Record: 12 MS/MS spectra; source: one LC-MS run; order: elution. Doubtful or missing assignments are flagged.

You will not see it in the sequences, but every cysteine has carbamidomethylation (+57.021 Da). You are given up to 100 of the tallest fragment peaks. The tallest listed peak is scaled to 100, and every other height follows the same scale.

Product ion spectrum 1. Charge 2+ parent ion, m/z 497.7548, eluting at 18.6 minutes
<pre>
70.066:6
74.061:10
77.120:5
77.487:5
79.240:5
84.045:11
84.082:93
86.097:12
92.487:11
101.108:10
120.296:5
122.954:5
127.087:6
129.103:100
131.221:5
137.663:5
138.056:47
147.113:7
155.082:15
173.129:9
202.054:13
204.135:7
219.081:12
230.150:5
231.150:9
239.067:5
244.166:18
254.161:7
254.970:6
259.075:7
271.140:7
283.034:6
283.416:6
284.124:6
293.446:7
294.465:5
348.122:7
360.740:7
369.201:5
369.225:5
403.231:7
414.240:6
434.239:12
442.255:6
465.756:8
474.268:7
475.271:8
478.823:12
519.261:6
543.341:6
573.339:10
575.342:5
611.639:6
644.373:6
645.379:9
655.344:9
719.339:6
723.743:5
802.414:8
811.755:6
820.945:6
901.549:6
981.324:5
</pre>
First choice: KFAEM[Oxidation]QPK, 90%
Chemical formula: C44H71N11O13S | Bonds covered: 4 of 7 | Protein: Eukaryotic translation elongation factor 1 gamma (EEF1G, A0A671VRW6) | Precursor neutral mass: 993.495 Da
Fragment assignments:
129.103  y1-H2O
84.082  imm. K-NH3
244.166  y2
84.045  imm. E-H2O
101.108  a1
655.344  y6-CH4SO
465.756  p-CH4SO++
802.414  y7-CH4SO
147.113  y1
519.261  y4
719.339  y6
70.066  imm. P

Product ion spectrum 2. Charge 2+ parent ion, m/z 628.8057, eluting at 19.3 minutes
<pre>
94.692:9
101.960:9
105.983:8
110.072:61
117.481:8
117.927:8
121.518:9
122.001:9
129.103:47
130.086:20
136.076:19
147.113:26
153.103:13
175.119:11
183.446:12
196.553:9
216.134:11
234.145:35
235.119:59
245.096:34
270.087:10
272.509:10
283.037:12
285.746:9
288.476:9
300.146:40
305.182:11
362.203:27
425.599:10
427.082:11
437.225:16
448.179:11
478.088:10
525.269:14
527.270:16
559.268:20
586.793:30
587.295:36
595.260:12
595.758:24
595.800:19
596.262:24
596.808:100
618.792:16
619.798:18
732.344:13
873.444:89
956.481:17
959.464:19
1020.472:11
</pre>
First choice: RSNM[Oxidation]NIYGASK, 99%
Chemical formula: C51H85N17O18S | Bonds covered: 5 of 10 | Protein: Microsomal triglyceride transfer protein (MTTP, A0A671WSL7) | Precursor neutral mass: 1255.597 Da
Fragment assignments:
596.808  p-CH4SO++
129.103  y1-H2O
234.145  y2
362.203  y4
147.113  y1
130.086  y1-NH3
959.464  b9-CH4SO
136.076  imm. Y
619.798  p-H2O++
525.269  y5
732.344  b6
305.182  y3
216.134  y2-H2O

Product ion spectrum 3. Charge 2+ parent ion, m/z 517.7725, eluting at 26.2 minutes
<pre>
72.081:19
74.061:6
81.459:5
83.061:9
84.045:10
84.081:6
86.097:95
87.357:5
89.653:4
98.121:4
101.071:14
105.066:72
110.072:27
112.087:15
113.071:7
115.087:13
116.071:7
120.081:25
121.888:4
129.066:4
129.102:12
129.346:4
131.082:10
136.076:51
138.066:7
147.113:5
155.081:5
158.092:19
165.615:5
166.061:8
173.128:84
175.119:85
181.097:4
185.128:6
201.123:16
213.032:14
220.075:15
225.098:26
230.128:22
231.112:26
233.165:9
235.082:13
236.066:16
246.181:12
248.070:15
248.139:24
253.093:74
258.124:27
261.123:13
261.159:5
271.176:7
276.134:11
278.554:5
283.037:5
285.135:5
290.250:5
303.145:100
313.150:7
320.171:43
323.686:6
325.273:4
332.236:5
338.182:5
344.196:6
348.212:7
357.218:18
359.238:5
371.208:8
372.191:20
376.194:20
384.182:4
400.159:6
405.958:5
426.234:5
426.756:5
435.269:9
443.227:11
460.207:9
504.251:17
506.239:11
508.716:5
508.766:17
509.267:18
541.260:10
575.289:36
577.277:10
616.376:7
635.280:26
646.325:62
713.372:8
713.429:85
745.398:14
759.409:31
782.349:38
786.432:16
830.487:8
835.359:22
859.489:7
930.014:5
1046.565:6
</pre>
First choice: QFIAAQGGSR, 99%
Chemical formula: C44H71N15O14 | Bonds covered: 6 of 9 | Protein: Bifunctional glutamate/proline--tRNA ligase (EPRS1, A0A671YUF6) | Precursor neutral mass: 1033.530 Da
Fragment assignments:
86.097  imm. L/I
175.119  y1
646.325  y7
575.289  y6
759.409  y8
258.124  b2-H2O
120.081  imm. F
248.139  a2
372.191  b3-NH3
376.194  y4
158.092  y1-NH3
509.267  p-H2O++ M+1
508.766  p-H2O++
504.251  y5
112.087  imm. R-NH3
101.071  a1
276.134  b2
443.227  b4-NH3
84.045  imm. Q-NH3
371.208  b3-H2O
Apparently also in the isolation window: YRPGTVALR (2+), giving b2 320.171, y3 359.238, y6 616.376, y7 713.429, b7 745.398

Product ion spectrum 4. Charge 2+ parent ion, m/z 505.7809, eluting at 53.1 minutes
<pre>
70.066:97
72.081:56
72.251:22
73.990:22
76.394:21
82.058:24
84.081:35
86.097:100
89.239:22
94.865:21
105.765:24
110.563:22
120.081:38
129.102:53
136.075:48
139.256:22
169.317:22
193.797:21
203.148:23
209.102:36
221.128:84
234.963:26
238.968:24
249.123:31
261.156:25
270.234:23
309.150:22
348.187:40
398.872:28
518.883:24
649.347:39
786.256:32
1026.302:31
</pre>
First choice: TFITSISNK, 99%
Chemical formula: C45H75N11O15 | Bonds covered: 4 of 8 | Protein: Dihydropyrimidine dehydrogenase [NADP(+)] (DPYD, A0A671UTQ1) | Precursor neutral mass: 1009.547 Da
Fragment assignments:
86.097  imm. L/I
221.128  a2
129.102  y1-H2O
348.187  y3
649.347  y6
120.081  imm. F
84.081  imm. K-NH3
249.123  b2
261.156  y2

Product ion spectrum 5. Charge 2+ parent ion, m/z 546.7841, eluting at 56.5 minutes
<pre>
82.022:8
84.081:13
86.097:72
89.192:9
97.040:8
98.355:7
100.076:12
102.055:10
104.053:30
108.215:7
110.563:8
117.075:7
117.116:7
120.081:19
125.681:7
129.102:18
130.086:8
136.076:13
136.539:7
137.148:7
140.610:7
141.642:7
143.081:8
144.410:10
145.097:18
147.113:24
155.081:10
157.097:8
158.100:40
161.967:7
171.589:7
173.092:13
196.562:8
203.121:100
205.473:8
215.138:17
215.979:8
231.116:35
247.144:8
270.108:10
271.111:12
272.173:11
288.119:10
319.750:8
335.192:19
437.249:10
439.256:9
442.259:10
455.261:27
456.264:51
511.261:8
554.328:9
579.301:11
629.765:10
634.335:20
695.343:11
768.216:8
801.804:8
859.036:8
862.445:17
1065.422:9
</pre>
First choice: MVLDGEISTK, 90%
Chemical formula: C46H81N11O17S | Bonds covered: 4 of 9 | Protein: Alpha-aminoadipic semialdehyde synthase, mitochondrial (AASS, A0A671V437) | Precursor neutral mass: 1091.554 Da
Fragment assignments:
203.121  a2
86.097  imm. L/I
231.116  b2
104.053  imm. M
147.113  y1
634.335  y6
335.192  y3
129.102  y1-H2O
862.445  y8
84.081  imm. K-NH3
102.055  imm. E
130.086  y1-NH3

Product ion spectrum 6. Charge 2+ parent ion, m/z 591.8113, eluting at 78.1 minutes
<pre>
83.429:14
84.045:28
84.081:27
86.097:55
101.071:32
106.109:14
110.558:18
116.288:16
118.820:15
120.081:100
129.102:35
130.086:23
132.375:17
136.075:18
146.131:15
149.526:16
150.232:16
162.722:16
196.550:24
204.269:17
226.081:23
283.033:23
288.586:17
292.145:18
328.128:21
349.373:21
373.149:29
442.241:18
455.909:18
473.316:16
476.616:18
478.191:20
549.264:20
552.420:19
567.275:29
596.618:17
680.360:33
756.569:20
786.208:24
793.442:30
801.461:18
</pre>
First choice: QNFLLEQYK, 90%
Chemical formula: C55H83N13O16 | Bonds covered: 3 of 8 | Protein: Cysteine--tRNA ligase, cytoplasmic (CARS1, A0A671X7Q2) | Precursor neutral mass: 1181.608 Da
Fragment assignments:
120.081  imm. F
86.097  imm. L/I
129.102  y1-H2O
680.360  y5
101.071  a1
793.442  y6
373.149  b3-NH3
567.275  y4
84.045  imm. E-H2O
84.081  imm. K-NH3
130.086  y1-NH3
226.081  b2-NH3
549.264  y4-H2O
136.075  imm. Y

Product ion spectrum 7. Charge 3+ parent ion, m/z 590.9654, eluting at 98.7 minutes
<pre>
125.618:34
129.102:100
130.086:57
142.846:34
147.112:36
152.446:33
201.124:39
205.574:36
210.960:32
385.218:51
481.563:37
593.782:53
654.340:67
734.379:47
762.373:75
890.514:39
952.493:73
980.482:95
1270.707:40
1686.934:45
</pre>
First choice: RIDFTEAFHSFTTAK, 90%
Chemical formula: C81H119N21O24 | Bonds covered: 5 of 14 | Protein: Scavenger receptor class B, member 2a (scarb2a, A0A671U7Z2) | Precursor neutral mass: 1769.874 Da
Fragment assignments:
129.102  y1-H2O
980.482  b8
762.373  b6
654.340  y6
130.086  y1-NH3
593.782  b10-H2O++
385.218  b3
734.379  a6
201.124  y2-NH3
147.112  y1

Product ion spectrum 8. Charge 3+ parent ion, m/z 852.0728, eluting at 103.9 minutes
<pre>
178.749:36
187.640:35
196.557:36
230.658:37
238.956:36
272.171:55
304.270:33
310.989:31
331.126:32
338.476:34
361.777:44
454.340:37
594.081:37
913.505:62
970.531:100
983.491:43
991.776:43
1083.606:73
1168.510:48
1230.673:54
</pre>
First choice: SDFAQACADAGVMFIGPSPETVRK, 60% or something else, 40%
Precursor neutral mass: 2553.197 Da
Fragment assignments:
970.531  y9
1083.606  y10
913.505  y8
1230.673  y11

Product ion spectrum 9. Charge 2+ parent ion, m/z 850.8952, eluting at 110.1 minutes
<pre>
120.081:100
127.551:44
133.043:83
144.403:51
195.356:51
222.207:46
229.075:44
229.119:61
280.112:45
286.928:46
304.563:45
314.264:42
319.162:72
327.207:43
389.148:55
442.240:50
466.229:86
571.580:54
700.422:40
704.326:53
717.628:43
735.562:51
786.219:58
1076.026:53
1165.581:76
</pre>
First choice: IDCFSEVPTSVFGDK, 90%
Chemical formula: C75H113N17O26S | Bonds covered: 5 of 14 | Protein: Nucleolar protein 56 (NOP56, A0A671U415) | Precursor neutral mass: 1699.776 Da
Fragment assignments:
120.081  imm. F
466.229  y4
133.043  imm. C(cam)
1165.581  y11
319.162  y3
229.119  b2
389.148  b3

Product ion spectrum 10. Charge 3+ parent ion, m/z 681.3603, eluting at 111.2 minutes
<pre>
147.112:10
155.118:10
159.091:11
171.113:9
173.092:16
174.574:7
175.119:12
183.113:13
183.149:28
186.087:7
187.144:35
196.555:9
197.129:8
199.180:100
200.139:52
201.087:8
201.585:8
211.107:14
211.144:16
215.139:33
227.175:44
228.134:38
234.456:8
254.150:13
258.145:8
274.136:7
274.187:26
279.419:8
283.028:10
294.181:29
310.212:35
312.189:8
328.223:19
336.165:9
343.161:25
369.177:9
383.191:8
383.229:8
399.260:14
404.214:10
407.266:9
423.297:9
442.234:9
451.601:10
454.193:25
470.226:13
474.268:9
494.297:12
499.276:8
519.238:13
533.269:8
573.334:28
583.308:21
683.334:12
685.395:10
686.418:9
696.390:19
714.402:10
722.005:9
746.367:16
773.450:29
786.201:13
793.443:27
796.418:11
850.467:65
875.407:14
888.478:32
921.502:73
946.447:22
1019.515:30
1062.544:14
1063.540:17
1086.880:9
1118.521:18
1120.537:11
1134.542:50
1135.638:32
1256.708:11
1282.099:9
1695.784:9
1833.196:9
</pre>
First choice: ILTESGLPITAAENLDDAAK, 99%
Chemical formula: C88H148N22O33 | Bonds covered: 10 of 19 | Protein: Succinate--CoA ligase [GDP-forming] subunit beta, mitochondrial (SUCLG2, A0A671V0Y0) | Precursor neutral mass: 2041.059 Da
Fragment assignments:
199.180  a2
200.139  y2-H2O
227.175  b2
310.212  b3-H2O
294.181  PIT-H2O internal
793.443  b8-H2O
343.161  NLD internal
946.447  y9
583.308  b6-H2O
696.390  b7-H2O
328.223  b3
1118.521  y11
746.367  y7
875.407  y8
519.238  y5
147.112  y1
404.214  y4
714.402  b7
258.145  SGL internal
312.189  PIT internal
383.229  PITA internal

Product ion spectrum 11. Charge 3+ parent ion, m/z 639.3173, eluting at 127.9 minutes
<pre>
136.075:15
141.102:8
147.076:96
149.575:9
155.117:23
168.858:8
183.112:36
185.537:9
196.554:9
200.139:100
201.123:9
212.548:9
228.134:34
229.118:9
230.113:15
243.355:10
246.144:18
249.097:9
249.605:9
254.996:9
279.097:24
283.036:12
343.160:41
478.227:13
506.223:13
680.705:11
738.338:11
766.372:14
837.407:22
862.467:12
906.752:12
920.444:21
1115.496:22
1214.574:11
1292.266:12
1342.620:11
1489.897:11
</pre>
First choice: NIDYVAESIHEAVTQVQ, 90%
Chemical formula: C83H130N22O30 | Bonds covered: 6 of 16 | Protein: Aspartate aminotransferase (GOT1, A0A671W439) | Precursor neutral mass: 1914.930 Da
Fragment assignments:
200.139  a2
147.076  y1
343.160  b3
183.112  SI-H2O internal
228.134  b2
279.097  DY internal
246.144  y2
136.075  imm. Y
230.113  TQ internal
506.223  b4
478.227  a4
1342.620  b12
229.118  y2-NH3
201.123  SI internal

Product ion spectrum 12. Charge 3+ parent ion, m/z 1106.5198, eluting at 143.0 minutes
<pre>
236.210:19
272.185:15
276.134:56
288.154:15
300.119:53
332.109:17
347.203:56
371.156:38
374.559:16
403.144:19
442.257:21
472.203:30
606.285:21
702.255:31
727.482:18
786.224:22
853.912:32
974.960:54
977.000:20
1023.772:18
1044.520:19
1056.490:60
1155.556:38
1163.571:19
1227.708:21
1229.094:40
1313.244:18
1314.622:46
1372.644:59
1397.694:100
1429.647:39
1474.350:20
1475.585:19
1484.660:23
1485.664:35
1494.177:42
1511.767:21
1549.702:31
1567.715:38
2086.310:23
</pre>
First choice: AIFQDDGNFVVYGWRPLWTSETEGSDATR, 90%
Chemical formula: C149H213N39O48 | Bonds covered: 9 of 28 | Protein: Lectin-like (LOC115570441, A0A671XZN5) | Precursor neutral mass: 3316.538 Da
Fragment assignments:
1056.490  y18++
347.203  y3
974.960  y17++
1314.622  y23++
1229.094  y21++
1429.647  y25++
1155.556  y20++
1549.702  y14
1484.660  y26-H2O++
606.285  y6

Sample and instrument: The specimen is from Sparus aurata. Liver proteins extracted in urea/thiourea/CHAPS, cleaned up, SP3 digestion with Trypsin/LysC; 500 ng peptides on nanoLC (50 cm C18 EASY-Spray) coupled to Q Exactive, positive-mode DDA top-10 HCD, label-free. The sample: material: liver; trial: net handling; time: 45 days. enzyme=trypsin. Instrument = Q Exactive.